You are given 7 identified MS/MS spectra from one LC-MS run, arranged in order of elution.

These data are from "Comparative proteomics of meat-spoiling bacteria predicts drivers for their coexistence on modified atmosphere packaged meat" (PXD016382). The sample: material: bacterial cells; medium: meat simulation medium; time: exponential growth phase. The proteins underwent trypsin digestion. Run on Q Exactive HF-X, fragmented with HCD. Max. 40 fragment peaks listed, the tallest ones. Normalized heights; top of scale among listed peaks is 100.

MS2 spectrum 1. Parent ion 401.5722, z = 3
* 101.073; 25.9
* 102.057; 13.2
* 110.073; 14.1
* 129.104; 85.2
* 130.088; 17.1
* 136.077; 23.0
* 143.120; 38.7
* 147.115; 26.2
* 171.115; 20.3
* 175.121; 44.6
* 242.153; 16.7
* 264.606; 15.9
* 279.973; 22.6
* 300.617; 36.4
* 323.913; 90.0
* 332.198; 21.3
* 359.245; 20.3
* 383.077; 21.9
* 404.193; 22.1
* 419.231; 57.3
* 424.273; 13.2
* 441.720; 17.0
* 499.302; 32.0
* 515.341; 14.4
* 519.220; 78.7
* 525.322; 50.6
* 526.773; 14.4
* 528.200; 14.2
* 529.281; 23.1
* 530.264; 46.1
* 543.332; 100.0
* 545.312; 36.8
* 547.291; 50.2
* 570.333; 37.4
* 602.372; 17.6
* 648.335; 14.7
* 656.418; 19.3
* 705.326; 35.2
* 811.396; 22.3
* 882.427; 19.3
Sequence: RLATTIQSGGAK (99%)
PTMs: none
Calculated monoisotopic mass: 1201.6779 Da
Bonds covered: 5 of 11
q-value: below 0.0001
Fragment matches: 543.332 b5 | 129.104 y1-H2O | 419.231 y5 | 525.322 b5-H2O | 547.291 y6 | 530.264 y6-NH3 | 147.115 y1 | 101.073 imm Q | 529.281 y6-H2O | 332.198 y4 | 656.418 b6 | 130.088 y1-NH3 | 424.273 b4-H2O

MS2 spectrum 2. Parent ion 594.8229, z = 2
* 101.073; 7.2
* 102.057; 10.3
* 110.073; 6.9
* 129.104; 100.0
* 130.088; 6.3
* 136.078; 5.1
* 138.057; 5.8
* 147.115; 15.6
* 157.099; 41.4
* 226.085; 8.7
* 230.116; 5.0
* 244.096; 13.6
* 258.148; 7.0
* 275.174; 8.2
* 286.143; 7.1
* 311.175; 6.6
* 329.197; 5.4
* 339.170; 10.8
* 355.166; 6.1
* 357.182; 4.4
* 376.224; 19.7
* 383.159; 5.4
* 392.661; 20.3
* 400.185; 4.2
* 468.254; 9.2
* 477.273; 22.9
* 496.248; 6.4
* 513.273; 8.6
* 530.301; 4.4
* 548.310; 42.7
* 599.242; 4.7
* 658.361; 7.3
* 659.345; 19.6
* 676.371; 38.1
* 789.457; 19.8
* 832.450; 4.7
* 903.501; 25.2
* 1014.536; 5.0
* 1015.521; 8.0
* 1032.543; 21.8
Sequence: GVENLQATTQK (99%)
PTMs: none
Calculated monoisotopic mass: 1187.6146 Da
Bonds covered: 9 of 10
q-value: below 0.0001
Fragment matches: 129.104 a2 | 548.310 y5 | 157.099 b2 | 676.371 y6 | 903.501 y8 | 477.273 y4 | 1032.543 y9 | 789.457 y7 | 376.224 y3 | 659.345 y6-NH3 | 147.115 y1 | 244.096 int(EN) | 339.170 int(ENL-H2O) | 102.057 imm E | 226.085 int(EN-H2O) | 513.273 b5 | 275.174 y2 | 1015.521 y9-NH3 | 658.361 y6-H2O | 101.073 imm Q | 286.143 b3 | 258.148 a3 | 496.248 b5-NH3 | 130.088 y1-NH3 | 383.159 b4-NH3 | 230.116 int(TQ) | 1014.536 y9-H2O | 530.301 y5-H2O | 357.182 int(ENL) | 400.185 b4

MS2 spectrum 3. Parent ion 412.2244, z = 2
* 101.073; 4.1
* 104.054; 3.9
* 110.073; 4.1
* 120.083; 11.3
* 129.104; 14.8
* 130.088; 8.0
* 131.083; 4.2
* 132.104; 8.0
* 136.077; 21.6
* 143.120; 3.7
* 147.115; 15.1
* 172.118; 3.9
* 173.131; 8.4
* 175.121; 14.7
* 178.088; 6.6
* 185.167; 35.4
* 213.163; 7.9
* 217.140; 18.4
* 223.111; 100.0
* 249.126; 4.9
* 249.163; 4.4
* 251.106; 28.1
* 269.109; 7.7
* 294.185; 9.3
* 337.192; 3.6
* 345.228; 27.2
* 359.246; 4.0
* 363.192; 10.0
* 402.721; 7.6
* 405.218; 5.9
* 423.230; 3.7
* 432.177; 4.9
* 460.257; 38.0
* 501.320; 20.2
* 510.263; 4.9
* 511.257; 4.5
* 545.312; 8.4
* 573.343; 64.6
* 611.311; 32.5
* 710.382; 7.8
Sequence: SYIDAVR (98%)
PTMs: none
Calculated monoisotopic mass: 822.4236 Da
Bonds covered: 4 of 6
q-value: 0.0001
Fragment matches: 223.111 a2 | 573.343 y5 | 460.257 y4 | 251.106 b2 | 345.228 y3 | 136.077 imm Y | 175.121 y1

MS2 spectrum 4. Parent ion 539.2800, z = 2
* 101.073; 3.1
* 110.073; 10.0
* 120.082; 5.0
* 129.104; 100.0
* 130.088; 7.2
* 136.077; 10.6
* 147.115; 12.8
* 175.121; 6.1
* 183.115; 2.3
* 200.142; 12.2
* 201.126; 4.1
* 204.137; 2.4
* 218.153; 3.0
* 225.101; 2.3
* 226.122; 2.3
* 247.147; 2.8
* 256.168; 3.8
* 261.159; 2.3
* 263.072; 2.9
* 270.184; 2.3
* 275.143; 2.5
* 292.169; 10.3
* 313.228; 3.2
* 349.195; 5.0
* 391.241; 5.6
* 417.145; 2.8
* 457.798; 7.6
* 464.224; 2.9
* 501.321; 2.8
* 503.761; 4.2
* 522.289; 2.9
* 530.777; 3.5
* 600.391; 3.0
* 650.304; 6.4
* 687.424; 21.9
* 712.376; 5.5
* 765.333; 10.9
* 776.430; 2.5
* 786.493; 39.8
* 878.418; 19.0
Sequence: AKIDWDMAK (99%)
PTMs: none
Calculated monoisotopic mass: 1076.5325 Da
Bonds covered: 8 of 8
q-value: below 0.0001
Fragment matches: 129.104 y1-H2O | 878.418 y7 | 147.115 y1 | 200.142 b2 | 765.333 y6 | 130.088 y1-NH3 | 650.304 y5 | 349.195 y3 | 503.761 y8²⁺ | 201.126 y2-NH3 | 313.228 b3 | 218.153 y2 | 464.224 y4 | 417.145 int(DWD) | 183.115 b2-NH3
Further peaks fit a co-eluting peptide: YKVSVNLVR/2 at m/z 539.33, with 175.121 y1 | 292.169 b2 | 391.241 b3 | 501.321 y4 | 600.391 y5 | 687.424 y6 | 786.493 y7

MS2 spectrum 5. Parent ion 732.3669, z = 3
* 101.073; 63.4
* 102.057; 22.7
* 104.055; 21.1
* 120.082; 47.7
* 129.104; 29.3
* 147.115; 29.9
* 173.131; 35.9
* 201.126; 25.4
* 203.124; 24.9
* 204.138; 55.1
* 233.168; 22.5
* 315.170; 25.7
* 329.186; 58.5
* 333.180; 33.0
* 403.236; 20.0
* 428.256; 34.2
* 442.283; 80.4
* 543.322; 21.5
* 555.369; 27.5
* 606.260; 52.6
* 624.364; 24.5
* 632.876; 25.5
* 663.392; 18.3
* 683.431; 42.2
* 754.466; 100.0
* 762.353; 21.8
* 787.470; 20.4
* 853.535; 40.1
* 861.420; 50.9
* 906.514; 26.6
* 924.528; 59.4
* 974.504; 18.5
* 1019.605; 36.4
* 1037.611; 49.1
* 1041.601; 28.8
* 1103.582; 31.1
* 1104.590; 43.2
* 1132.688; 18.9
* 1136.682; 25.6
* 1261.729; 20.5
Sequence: TPEM[+15.9949]HADNLEGMVAQIPGIR (90%)
PTMs: oxidation on M4
Calculated monoisotopic mass: 2194.0511 Da
Bonds covered: 7 of 19
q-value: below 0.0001
Fragment matches: 754.466 y7 | 442.283 y4 | 101.073 imm Q | 606.260 b11²⁺ | 683.431 y6 | 853.535 y8 | 1041.601 y10 | 555.369 y5 | 102.057 imm E | 104.055 imm M
Further peaks fit a co-eluting peptide: SLQVLHDILIEGK/2 at m/z 732.93, with 147.115 y1 | 201.126 b2 | 204.138 y2 | 329.186 b3 | 333.180 y3 | 428.256 b4 | 787.470 y7 | 906.514 b8 | 924.528 y8 | 1019.605 b9 | 1037.611 y9 | 1132.688 b10 | 1136.682 y10 | 1261.729 b11

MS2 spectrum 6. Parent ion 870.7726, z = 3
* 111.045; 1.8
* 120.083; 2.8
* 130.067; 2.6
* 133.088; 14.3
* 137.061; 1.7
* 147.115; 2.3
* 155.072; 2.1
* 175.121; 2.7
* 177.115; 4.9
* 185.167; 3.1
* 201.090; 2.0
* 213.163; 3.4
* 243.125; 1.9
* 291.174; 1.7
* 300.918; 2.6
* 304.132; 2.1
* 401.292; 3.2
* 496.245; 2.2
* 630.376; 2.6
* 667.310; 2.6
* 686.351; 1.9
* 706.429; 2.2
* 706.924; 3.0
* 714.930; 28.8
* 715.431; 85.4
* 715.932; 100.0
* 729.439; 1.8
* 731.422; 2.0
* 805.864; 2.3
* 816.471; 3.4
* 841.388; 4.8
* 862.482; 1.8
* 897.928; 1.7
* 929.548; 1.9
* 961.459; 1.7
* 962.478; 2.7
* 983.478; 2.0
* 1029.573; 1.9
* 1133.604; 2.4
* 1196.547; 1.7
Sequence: [-17.0265]-QLAEAMGHVFEHYNALSVGAANVAK (90%)
PTMs: cyclisation to pyroglutamate on the N-terminus
Calculated monoisotopic mass: 2609.2697 Da
Bonds covered: 9 of 24
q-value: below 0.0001
Fragment matches: 841.388 b15²⁺ | 816.471 y9 | 120.083 imm F | 667.310 b12²⁺ | 630.376 y7 | 147.115 y1 | 805.864 b14²⁺ | 496.245 b5 | 929.548 y10 | 729.439 y8 | 897.928 b16²⁺ | 1196.547 b11

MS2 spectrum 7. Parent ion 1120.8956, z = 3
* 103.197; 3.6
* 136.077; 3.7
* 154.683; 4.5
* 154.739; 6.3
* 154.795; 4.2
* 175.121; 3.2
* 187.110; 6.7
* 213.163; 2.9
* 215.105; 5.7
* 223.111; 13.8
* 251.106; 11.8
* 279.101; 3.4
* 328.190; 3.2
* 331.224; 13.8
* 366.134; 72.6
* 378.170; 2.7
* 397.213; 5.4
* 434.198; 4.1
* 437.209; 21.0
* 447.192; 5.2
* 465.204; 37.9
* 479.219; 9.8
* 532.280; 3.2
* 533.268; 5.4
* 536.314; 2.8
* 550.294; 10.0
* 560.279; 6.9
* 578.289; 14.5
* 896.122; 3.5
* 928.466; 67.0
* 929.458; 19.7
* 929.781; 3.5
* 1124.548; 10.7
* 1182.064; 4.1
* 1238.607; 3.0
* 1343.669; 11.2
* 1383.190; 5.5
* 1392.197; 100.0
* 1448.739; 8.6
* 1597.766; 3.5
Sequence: SYDVLPPLLDSYEETVEVQGTTYPAFDRR (90%)
PTMs: none
Calculated monoisotopic mass: 3359.6198 Da
Bonds covered: 10 of 28
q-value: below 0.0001
Fragment matches: 1392.197 y24²⁺ | 366.134 b3 | 465.204 b4 | 437.209 a4 | 578.289 b5 | 223.111 a2 | 331.224 y2 | 251.106 b2 | 1343.669 y23²⁺ | 1124.548 y19²⁺ | 550.294 a5 | 479.219 int(LDSY) | 1448.739 y25²⁺ | 560.279 b5-H2O | 187.110 int(DV-CO) | 215.105 int(DV) | 1383.190 y24-H2O²⁺ | 447.192 b4-H2O | 1182.064 y20²⁺ | 136.077 imm Y | 279.101 int(YD) | 328.190 int(DVL) | 175.121 y1 | 1238.607 y21²⁺ | 213.163 int(VL) | 536.314 int(PPLLD) | 378.170 int(YDV)